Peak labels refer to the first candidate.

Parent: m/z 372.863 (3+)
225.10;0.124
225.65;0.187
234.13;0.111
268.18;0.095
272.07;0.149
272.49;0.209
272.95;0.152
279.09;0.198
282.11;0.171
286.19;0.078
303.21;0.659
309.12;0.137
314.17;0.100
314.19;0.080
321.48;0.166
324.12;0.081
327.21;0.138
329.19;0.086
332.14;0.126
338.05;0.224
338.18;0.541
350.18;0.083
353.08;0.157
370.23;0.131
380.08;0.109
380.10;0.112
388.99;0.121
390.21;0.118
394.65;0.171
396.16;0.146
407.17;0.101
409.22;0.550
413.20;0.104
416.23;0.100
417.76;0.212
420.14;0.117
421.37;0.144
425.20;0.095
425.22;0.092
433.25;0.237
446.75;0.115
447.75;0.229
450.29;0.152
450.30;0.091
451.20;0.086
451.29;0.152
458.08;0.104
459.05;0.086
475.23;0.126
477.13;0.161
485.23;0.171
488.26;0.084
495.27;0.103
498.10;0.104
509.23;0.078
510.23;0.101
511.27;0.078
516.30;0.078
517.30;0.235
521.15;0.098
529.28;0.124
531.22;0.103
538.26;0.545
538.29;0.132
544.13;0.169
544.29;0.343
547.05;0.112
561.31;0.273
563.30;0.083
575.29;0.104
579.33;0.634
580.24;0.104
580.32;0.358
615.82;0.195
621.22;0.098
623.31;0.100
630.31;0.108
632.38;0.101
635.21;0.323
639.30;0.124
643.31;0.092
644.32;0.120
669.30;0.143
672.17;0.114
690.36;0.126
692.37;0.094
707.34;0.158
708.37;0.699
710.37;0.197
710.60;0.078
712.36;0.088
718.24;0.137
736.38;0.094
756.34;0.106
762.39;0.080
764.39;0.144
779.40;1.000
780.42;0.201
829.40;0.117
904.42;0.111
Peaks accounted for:
303.21: y_2 +KR
450.29: y_3 +F
225.65: y_3++
579.33: y_4 +E
708.37: y_5 +E
779.40: y_6 +A
390.21: y_6++
446.75: y_7++ +L
225.10: b_2 +SH
338.18: b_3 +L
409.22: b_4 +A
538.26: b_5 +E
286.19: y_2-NH3
433.25: y_3-NH3
561.31: y_4-H2O
690.36: y_5-H2O
762.39: y_6-NH3
Proposed sequence: SHLAEEFKR
Match confidence: near certain
Next best: nothing close
Calculated mass: 1115.5724 Da
Matched intensity: 36%
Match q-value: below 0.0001
From protein: Heat shock-related 70 kDa protein 2 (HSPA2, P54652)
Protein positions: 242-250
Order not fixed by the main ion series: S1-H2, K8-R9

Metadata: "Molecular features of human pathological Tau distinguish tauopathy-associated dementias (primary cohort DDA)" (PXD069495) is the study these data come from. Origin (species): Homo sapiens. Digested with trypsin. Data acquired on timsTOF Pro.